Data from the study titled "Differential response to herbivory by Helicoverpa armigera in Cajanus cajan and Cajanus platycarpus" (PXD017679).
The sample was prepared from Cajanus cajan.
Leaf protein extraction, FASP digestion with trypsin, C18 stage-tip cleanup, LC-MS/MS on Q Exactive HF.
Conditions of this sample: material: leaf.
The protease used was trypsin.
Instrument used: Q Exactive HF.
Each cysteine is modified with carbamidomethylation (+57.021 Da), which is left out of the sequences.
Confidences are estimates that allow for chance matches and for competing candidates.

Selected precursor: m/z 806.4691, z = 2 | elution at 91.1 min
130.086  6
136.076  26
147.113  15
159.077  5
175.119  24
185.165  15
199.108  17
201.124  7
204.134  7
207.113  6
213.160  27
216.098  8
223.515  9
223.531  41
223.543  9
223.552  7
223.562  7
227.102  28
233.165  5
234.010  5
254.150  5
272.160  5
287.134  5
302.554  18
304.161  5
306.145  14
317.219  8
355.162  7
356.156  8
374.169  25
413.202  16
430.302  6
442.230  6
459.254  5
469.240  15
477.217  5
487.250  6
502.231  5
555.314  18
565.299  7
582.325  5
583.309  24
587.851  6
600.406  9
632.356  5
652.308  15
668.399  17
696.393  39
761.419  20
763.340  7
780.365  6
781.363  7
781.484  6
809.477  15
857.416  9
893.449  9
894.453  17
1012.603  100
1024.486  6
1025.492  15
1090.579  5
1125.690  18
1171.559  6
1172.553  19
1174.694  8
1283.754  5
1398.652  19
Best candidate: LSQSALPSEVGLIIGK 99%
Modified residues: none
Formula: C72H126N18O23
Precursor error: -0.4 ppm
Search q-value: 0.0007
Source protein: Protein odr-4 isogeny (KK1_032188, A0A151RUP4)
Location: 19-34
Organism: Cajanus cajan
Order not fixed by the main ion series: L1-S2, S4-A5, P7-V10, G11-L12
Peak labels:
130.086	y1-NH3
147.113	y1
201.124	b2
204.134	y2
254.150	int SAL-H2O
272.160	int SAL
287.134	int QSA
317.219	y3
374.169	int SQSA
413.202	int PSEV
430.302	y4
459.254	a5
469.240	b5-H2O
487.250	b5
582.325	b6-H2O
583.309	b6-NH3
600.406	y6
1012.603	y10
1125.690	y11
1283.754	y13